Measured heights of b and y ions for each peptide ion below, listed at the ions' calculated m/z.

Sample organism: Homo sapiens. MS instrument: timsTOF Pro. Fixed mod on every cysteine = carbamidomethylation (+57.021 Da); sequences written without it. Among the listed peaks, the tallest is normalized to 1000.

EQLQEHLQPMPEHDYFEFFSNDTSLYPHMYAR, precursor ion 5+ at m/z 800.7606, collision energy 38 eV
    (339.163,350) <y(5)^2>
    (371.193,415) <b(3)>
    (387.689,634) <y(6)^2>
    (409.219,366) <y(3)>
    (469.221,323) <y(7)^2>
    (540.260,190) <y(4)>
    (552.278,408) <b(9)^2>
    (569.279,248) <y(9)^2>
    (619.803,843) <y(10)^2>
    (677.316,399) <y(11)^2>
    (677.319,415) <y(5)>
    (734.338,415) <y(12)^2>
    (765.353,291) <b(6)>
    (774.372,1000) <y(6)>
    (777.854,451) <y(13)^2>
    (851.388,271) <y(14)^2>
    (878.437,268) <b(7)>
    (924.922,415) <y(15)^2>
    (937.435,595) <y(7)>
    (938.420,177) <b(15)^2>
    (989.444,330) <y(16)^2>
    (1006.495,95) <b(8)>
    (1011.954,258) <b(16)^2>
    (1050.519,190) <y(8)>
    (1062.978,219) <y(17)^2>
    (1076.476,281) <b(17)^2>
    (1137.551,216) <y(9)>
    (1144.510,212) <y(18)^2>
    (1150.010,265) <b(18)^2>
    (1238.599,124) <y(10)>
    (1383.600,284) <y(22)^2>

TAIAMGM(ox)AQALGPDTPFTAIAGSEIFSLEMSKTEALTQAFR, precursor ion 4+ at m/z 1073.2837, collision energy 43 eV
    (357.213,530) <b(4)>
    (488.254,282) <b(5)>
    (622.331,409) <y(5)>
    (692.311,60) <b(7)>
    (735.415,329) <y(6)>
    (763.348,423) <b(8)>
    (935.495,463) <y(8)>
    (1051.035,550) <y(18)^2>
    (1075.527,463) <b(11)>
    (1094.551,443) <y(19)^2>
    (1123.062,436) <y(20)^2>
    (1132.549,376) <b(12)>
    (1158.581,537) <y(21)^2>
    (1164.637,60) <y(10)>
    (1215.123,463) <y(22)^2>
    (1229.602,60) <b(13)>
    (1250.641,1000) <y(23)^2>

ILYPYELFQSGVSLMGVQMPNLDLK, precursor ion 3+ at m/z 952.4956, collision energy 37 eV
    (375.224,250) <y(3)>
    (390.239,798) <b(3)>
    (488.308,857) <y(4)>
    (699.404,714) <y(6)>
    (779.397,1000) <b(6)>
    (892.482,714) <b(7)>
    (958.503,619) <y(8)>
    (1039.550,607) <b(8)>
    (1114.593,619) <y(10)>

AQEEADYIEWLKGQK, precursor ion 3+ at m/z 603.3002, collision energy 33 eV
    (329.146,556) <b(3)>
    (460.288,408) <y(4)>
    (573.372,831) <y(5)>
    (644.252,373) <b(6)>
    (759.451,1000) <y(6)>
    (804.899,817) <y(13)^2>
    (807.316,796) <b(7)>
    (888.494,542) <y(7)>
    (1001.578,331) <y(8)>
    (1164.641,465) <y(9)>